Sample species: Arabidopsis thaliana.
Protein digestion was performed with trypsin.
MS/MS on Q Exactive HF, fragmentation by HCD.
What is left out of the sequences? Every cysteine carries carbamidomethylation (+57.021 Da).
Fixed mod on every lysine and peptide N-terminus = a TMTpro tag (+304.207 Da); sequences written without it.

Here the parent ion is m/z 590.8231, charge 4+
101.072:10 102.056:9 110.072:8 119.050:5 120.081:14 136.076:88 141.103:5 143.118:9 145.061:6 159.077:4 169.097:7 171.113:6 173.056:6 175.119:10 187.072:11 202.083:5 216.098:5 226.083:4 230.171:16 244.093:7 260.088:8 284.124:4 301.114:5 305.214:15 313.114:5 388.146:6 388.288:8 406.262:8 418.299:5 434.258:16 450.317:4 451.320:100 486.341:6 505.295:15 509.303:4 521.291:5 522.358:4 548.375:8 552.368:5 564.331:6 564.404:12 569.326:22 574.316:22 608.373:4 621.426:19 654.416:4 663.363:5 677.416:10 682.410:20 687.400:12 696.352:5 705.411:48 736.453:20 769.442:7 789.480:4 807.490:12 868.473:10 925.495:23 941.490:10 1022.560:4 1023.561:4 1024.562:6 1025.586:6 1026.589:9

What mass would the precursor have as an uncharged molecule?
Multiplying (m/z − 1.00728) by 4 gives a neutral mass of 2359.263 Da.

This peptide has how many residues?
Residue count: 17.

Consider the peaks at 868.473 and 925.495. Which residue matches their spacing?
The observed gap, 57.022, agrees with the residue mass of glycine (G), 57.021.

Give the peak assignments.
451.320 is y1, 564.404 is y2, 621.426 is y3, 736.453 is y4, 807.490 is y5, 434.258 is b1, 505.295 is b2, 705.411 is b4, 868.473 is b5, 925.495 is b6, 574.316 is b3-H2O, 687.400 is b4-H2O, 406.262 is a1, 564.331 is a3, 677.416 is a4, 143.118 is int GL-CO, 145.061 is int N(+0.98)G-CO, 159.077 is int AS, 171.113 is int GL, 173.056 is int N(+0.98)G, 187.072 is int GE, 202.083 is int NS, 216.098 is int SQ, 226.083 is int EN-H2O, 244.093 is int EN, 301.114 is int GEN, 388.146 is int GENS, 101.072 is immonium Q, 102.056 is immonium E, 136.076 is immonium Y, 305.214 is intact tag

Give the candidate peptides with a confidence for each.
1. EASLYGLGENSQAN(+0.98)GIK - firm, 99%

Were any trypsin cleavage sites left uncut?
Zero.

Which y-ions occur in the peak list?
y1, y2, y3, y4 and y5.

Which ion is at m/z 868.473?
The ion observed at m/z 868.473 is b5. It represents the first 5 residues (EASLY), charge 1+.